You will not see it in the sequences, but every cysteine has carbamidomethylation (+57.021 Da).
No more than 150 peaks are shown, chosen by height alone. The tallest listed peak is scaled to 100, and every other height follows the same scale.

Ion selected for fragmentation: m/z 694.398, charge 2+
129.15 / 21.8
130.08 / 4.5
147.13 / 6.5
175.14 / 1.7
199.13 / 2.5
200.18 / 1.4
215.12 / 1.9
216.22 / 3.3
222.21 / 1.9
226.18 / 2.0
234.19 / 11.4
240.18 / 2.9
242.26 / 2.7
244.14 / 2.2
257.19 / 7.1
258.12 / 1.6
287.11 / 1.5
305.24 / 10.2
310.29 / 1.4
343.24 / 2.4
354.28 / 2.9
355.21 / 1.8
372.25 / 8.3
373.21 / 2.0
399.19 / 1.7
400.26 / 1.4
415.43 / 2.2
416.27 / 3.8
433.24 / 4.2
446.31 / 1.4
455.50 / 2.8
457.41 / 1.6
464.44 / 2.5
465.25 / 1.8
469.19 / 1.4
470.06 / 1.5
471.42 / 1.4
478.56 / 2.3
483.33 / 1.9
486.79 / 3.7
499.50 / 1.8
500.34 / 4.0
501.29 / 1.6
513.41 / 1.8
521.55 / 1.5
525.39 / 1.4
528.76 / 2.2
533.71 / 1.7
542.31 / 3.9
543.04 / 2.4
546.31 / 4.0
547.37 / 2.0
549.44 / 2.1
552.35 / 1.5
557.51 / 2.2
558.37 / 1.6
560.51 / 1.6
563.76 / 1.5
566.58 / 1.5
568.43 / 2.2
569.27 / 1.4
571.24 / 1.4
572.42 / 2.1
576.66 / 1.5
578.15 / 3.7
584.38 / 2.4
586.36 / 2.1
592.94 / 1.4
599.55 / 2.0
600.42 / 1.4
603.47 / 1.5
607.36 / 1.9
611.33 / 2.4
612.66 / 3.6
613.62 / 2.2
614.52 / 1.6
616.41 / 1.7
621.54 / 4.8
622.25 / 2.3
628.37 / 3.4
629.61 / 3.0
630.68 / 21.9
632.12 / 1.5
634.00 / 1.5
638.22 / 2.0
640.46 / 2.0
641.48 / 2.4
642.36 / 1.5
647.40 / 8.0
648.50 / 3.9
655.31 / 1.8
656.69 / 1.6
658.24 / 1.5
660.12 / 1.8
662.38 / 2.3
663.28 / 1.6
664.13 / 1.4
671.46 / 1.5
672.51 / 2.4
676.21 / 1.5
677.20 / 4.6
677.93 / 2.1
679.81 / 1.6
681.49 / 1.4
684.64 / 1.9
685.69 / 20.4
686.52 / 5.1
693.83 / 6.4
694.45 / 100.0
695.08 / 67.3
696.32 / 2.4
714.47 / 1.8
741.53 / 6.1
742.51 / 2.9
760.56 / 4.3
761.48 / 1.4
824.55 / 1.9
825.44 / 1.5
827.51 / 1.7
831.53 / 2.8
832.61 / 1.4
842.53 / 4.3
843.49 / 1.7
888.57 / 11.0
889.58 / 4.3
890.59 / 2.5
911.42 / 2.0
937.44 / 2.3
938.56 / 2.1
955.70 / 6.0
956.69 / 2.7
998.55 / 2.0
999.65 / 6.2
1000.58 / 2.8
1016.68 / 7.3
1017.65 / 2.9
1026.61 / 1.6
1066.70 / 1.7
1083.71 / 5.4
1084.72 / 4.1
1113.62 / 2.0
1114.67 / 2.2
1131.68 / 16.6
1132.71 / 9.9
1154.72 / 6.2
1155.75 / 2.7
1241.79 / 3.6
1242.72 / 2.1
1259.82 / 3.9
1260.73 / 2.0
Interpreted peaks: 147.13 y1; 234.19 y2; 305.24 y3; 433.24 y4; 546.31 y5; 647.40 y6; 760.56 y7; 831.53 y8; 888.57 y9; 1016.68 y10; 1131.68 y11; 1259.82 y12; 630.68 y12^2; 257.19 b2; 372.25 b3; 500.34 b4; 628.37 b6; 741.53 b7; 842.53 b8; 955.70 b9; 1083.71 b10; 1154.72 b11; 1241.79 b12; 129.15 y1-H2O; 216.22 y2-H2O; 1113.62 y11-H2O; 1114.67 y11-NH3; 240.18 b2-NH3; 354.28 b3-H2O; 483.33 b4-NH3; 611.33 b6-NH3; 824.55 b8-H2O; 1066.70 b10-NH3; 685.69 precursor-H2O^2; 373.21 b3 isotope; 501.29 b4 isotope; 547.37 y5 isotope; 648.50 y6 isotope; 761.48 y7 isotope; 832.61 y8 isotope; 843.49 b8 isotope; 889.58 y9 isotope; 956.69 b9 isotope; 1017.65 y10 isotope; 1084.72 b10 isotope; 1132.71 y11 isotope; 1155.75 b11 isotope; 1260.73 y12 isotope
Candidates, best first:
  KKDQGAITLQASK - 0.99
Calculated mass: 1386.7831 Da; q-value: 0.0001; From protein: Profilin (A0A913XEW5); Position in protein: 95-107; Precursor neutral mass: 1386.781 Da

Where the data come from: In terms of species, the sample is from Exaiptasia diaphana. Experimental condition: material: host tissue fraction (symbionts removed). The proteins were cleaved with trypsin. The measurements used Orbitrap Fusion Lumos as the mass spectrometer and HCD for fragmentation. Fragment tolerance: 0.5 m/z.